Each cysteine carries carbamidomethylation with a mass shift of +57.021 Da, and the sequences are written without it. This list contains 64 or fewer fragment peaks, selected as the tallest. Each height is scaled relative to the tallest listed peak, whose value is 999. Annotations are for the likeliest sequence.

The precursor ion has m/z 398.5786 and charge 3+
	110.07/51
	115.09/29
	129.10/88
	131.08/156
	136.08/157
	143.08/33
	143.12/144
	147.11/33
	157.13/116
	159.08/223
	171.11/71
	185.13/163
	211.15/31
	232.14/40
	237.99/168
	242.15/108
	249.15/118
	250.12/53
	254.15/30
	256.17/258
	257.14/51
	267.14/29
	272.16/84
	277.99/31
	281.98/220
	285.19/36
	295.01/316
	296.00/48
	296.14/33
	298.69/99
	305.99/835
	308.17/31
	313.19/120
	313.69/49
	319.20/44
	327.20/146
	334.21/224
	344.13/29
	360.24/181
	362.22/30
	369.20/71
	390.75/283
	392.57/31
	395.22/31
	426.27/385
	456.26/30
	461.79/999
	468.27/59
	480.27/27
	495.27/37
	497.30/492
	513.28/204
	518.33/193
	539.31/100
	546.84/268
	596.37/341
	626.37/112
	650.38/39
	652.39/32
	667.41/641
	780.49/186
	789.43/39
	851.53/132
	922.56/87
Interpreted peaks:
* 461.79 = y9++
* 667.41 = y6+
* 497.30 = y4+
* 426.27 = y8++
* 596.37 = y5+
* 390.75 = y7++
* 546.84 = y11++
* 256.17 = internal-IAA
* 334.21 = y6++
* 159.08 = b2+
* 518.33 = y10++
* 780.49 = y7+
* 360.24 = y3+
* 185.13 = internal-IA
* 131.08 = a2+
* 327.20 = internal-AAIA
* 143.12 = internal-GI-CO
* 851.53 = y8+
* 313.19 = internal-GIAA
* 249.15 = y4++
* 157.13 = internal-IA-CO
* 242.15 = internal-GIA
* 298.69 = y5++
* 129.10 = y1-H2O+
* 922.56 = y9+
* 272.16 = b3+
* 171.11 = internal-GI
* 110.07 = H immonium
* 650.38 = y6-NH3+
* 147.11 = y1+
* 143.08 = internal-AA
* 308.17 = internal-AVH
* 392.57 = precursor-H2O+++
* 254.15 = b3-H2O+
* 115.09 = internal-AA-CO
* 480.27 = y4-NH3+
Likeliest peptide: TGIAAIAVHGRK (99%)
Mods: none; Chemical formula: C52H92N18O14; Theoretical neutral mass: 1192.7040 Da; Mass error: +8.3 ppm; Share of listed intensity explained: 69%; Protein's organism: Homo sapiens; Order taken from the database: G10-R11

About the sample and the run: Material from Homo sapiens was analysed. The proteins had been digested by trypsin. Note that fragmentation was by HCD.